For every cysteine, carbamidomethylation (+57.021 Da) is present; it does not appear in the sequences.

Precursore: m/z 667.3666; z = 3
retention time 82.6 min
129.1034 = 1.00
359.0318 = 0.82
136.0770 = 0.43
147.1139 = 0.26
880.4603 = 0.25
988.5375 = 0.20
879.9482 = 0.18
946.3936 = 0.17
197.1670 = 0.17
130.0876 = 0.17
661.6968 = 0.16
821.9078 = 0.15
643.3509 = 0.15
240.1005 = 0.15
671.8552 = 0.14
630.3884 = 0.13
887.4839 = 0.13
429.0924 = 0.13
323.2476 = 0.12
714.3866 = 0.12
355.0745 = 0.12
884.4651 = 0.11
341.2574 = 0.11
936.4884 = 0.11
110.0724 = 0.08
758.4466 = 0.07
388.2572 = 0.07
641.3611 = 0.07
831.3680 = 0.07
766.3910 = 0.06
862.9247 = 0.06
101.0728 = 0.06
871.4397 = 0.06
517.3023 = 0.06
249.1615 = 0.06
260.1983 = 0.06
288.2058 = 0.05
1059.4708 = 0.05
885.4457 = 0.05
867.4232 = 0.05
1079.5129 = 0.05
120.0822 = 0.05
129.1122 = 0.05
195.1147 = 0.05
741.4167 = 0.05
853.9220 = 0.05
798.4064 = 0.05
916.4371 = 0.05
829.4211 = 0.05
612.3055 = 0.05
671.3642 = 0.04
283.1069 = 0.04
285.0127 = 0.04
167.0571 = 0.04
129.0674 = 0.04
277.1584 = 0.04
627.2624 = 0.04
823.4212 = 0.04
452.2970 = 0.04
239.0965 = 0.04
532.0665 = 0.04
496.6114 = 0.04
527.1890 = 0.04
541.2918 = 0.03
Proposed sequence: KLVQGDQDKTEQLEQLK, 0.99
Elemental formula: C85H146N24O31 | Intensity explained: 49% | Cleavages seen: 14 of 16 | Protein's organism: Homo sapiens | Observed mass: 1999.078 Da
Identified fragments: {"y1-18": 129.1034, "y1": 147.1139, "y8": 988.5375, "y15^2+": 879.9482, "y1-17": 130.0876, "precursor-17^3+": 661.6968, "y14-17^2+": 821.9078, "y11-17^2+": 671.8552, "y5": 630.3884, "y7": 887.4839, "b3-18": 323.2476, "b8": 884.4651, "b3": 341.2574, "y16^2+": 936.4884, "y6": 758.4466, "y3": 388.2572, "b6": 641.3611, "y13^2+": 766.3910, "imm(Q)": 101.0728, "y15-17^2+": 871.4397, "y4": 517.3023, "y2": 260.1983, "b8-17": 867.4232, "y6-17": 741.4167, "b14-17^2+": 798.4064, "y11-18^2+": 671.3642}

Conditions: Organism: Homo sapiens. Conditions of this sample: material: cell line. Tandem mass spectra were obtained by HCD.